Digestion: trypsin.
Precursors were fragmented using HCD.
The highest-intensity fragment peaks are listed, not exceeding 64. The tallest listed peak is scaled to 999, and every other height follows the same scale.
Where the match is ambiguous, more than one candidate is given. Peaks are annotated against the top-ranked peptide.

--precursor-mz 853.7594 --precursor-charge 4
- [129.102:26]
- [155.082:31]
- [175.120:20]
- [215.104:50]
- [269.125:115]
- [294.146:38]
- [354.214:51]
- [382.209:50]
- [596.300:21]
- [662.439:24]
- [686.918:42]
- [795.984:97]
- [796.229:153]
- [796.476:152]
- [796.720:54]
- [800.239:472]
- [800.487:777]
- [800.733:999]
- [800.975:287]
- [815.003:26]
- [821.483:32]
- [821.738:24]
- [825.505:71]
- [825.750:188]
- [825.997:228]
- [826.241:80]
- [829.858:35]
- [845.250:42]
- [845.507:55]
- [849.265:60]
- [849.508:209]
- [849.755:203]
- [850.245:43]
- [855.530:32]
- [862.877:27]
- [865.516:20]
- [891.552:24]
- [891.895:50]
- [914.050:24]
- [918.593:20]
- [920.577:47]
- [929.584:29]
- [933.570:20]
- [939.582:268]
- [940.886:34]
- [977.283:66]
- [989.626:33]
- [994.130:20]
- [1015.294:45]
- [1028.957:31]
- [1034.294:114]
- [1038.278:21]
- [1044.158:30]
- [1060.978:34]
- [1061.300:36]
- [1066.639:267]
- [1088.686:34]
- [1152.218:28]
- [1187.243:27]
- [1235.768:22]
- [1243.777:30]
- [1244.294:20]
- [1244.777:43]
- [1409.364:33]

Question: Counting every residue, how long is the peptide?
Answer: Residue count: 31.

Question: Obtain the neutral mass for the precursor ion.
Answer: Subtract 1.00728 from the m/z and multiply the result by 4: 3411.008 Da.

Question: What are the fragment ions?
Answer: 175.12 y1+ | 662.44 y5+ | 918.59 y7+ | 989.63 y8+ | 1088.69 y9+ | 1235.77 y10+ | 686.92 y11++ | 815.00 y13++ | 929.58 y15++ | 1044.16 y17++ | 1187.24 y20++ | 1243.78 y21++ | 891.55 y23+++ | 920.58 y24+++ | 939.58 y25+++ | 977.28 y26+++ | 1015.29 y27+++ | 1034.29 y28+++ | 1066.64 y29+++ | 800.24 y29++++ | 215.10 b2+ | 596.30 b6+ | 294.15 b3-H2O+ | 849.27 precursor-H2O++++ | 849.51 precursor-NH3++++ | 269.13 int PGN | 382.21 int PGNL | 800.49 y29++++ M+1 | 800.73 y29++++ M+2 | 849.76 precursor-NH3++++ M+1

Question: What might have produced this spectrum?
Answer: (+42.01)-ATPGNLGSSVLASKTKTKKKHFVAQKVKLFR (confident)